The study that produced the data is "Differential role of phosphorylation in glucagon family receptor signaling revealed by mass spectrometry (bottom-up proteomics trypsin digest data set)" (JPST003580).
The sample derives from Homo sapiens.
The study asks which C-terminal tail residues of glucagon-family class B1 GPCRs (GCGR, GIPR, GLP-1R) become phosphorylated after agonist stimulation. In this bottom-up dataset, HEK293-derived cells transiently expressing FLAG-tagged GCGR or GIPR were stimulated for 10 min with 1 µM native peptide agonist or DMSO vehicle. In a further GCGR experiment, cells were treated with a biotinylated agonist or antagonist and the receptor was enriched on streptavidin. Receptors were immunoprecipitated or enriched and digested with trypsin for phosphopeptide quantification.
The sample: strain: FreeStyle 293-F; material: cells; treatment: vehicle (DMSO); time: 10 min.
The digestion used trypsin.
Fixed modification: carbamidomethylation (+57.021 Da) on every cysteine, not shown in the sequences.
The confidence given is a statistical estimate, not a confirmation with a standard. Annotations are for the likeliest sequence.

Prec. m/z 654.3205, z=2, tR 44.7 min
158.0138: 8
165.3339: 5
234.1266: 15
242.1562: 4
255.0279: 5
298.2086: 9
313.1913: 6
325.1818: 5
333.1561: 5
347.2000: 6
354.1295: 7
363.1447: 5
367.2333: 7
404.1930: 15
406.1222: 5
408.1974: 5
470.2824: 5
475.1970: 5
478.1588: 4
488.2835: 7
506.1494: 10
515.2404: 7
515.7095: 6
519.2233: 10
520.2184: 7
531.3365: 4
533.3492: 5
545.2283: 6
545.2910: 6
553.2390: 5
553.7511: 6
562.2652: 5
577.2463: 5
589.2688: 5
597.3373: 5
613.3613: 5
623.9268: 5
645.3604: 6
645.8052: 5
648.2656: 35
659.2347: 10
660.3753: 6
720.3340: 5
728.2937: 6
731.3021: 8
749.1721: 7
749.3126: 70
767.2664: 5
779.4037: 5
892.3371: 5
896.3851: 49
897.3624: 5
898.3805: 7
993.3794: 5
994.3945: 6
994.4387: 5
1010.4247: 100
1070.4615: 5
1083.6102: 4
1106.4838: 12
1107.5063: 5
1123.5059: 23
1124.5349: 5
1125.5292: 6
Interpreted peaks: b3 at 298.2086, y3 at 404.1930, int. LINF at 488.2835, y4 at 519.2233, y9-17(2+) at 553.7511, y9(2+) at 562.2652, parent-17(2+) at 645.8052, y5 at 648.2656, b6 at 660.3753, y6-18 at 731.3021, y6 at 749.3126, y7 at 896.3851, y8-17 at 993.3794, y8 at 1010.4247, y9-17 at 1106.4838, y9 at 1123.5059
Suggested sequence: ALINFTEDCPK [near certain]
Modified residues: only the fixed ones | Formula: C57H90N14O19S | Calculated mass: 1306.6227 Da | Backbone bonds with an ion: 7 of 10 | Protein match: Importin-5 (IPO5, O00410) | Stretches of unproven order: A1-L2, C9-K11